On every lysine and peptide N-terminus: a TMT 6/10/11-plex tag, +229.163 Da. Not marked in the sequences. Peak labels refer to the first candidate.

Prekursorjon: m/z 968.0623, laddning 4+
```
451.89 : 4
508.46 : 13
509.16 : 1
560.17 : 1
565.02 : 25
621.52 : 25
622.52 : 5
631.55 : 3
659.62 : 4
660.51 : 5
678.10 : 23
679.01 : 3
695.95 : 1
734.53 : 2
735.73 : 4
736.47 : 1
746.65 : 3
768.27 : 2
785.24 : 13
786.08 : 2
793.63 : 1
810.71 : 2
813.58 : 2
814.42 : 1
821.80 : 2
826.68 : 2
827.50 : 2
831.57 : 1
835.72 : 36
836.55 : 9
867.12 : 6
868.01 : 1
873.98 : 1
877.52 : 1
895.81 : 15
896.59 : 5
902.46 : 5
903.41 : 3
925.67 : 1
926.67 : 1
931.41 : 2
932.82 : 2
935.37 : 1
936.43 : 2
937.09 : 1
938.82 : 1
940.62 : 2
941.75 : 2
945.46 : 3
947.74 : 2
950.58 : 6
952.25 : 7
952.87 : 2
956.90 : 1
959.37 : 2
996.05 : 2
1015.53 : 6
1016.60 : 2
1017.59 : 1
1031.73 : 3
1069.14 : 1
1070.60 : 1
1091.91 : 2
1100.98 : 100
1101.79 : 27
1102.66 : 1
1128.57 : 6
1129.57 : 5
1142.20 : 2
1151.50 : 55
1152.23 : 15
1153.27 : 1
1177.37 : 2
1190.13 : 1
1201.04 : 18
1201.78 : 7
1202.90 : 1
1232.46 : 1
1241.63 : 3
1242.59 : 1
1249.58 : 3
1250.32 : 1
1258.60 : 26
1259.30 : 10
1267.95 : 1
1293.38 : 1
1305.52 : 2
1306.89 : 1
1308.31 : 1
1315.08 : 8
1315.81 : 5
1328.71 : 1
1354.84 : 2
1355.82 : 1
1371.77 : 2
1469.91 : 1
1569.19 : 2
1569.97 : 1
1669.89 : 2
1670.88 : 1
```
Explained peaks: 810.71 = y13²⁺, 867.12 = y14²⁺ +I, 895.81 = y15²⁺ +G, 1100.98 = y19²⁺, 1151.50 = y20²⁺ +T, 1201.04 = y21²⁺ +V, 1258.60 = y22²⁺ +D, 1315.08 = y23²⁺ +L, 902.46 = b6, 1015.53 = b7 +L, 508.46 = b7²⁺, 1128.57 = b8 +L, 565.02 = b8²⁺, 1241.63 = b9 +L, 621.52 = b9²⁺, 1354.84 = b10 +L, 678.10 = b10²⁺, 785.24 = b12²⁺ +DV, 1669.89 = b13 +T, 835.72 = b13²⁺, 941.75 = y6-NH3, 1031.73 = b17-H2O²⁺, 903.41 = b6 13C, 1016.60 = b7 13C, 1129.57 = b8 13C, 1242.59 = b9 13C, 1355.82 = b10 13C, 1670.88 = b13 13C
Best candidate: SENVQDLLLLDVTPLSLGIETAGGVM[Oxidation]TVLIKR [high]
PTMs: oxidation on M26
Theoretical neutral mass: 3868.2001 Da
Mass error: +5.2 ppm
Matched intensity: 67%
Bonds covered: 11 of 31
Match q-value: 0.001
From protein: Heat shock cognate 71 kDa protein (HSPA8, P11142)
Location: 385-416

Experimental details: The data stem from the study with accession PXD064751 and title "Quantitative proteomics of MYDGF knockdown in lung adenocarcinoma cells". Origin (species): Homo sapiens. Cleaved with trypsin. These are CID spectra acquired on Orbitrap Fusion Lumos. Low-resolution MS/MS; allow 0.5 m/z on fragment masses.